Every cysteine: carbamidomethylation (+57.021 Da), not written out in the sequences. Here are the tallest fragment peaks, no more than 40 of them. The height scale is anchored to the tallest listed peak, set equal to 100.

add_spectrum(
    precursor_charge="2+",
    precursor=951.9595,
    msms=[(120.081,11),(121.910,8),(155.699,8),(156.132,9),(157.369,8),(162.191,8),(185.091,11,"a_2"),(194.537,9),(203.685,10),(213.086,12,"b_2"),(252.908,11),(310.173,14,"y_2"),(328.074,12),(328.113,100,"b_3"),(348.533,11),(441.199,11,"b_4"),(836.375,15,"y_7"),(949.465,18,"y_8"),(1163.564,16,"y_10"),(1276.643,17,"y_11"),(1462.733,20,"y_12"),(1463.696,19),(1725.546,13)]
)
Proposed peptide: DPDLWLDVLAEDNPYK
Assignment confidence: 99%
Share of listed intensity explained: 63%
Bonds covered: 8 of 15
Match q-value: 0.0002
Observed mass: 1901.904 Da
Order taken from the database: D1-P2, D7-V8, A10-P14, Y15-K16

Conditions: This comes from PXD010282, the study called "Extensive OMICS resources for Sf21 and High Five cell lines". The study's record names Spodoptera frugiperda and Trichoplusia ni. Sample details: strain: High Five; material: cells; extract: tryptic peptides, high pH reversed-phase prefractionated; method: MaxQuant Andromeda peak list, HCD FTMS. Protein digestion was performed with trypsin. The software merged each recognised isotope cluster into one peak at charge 1.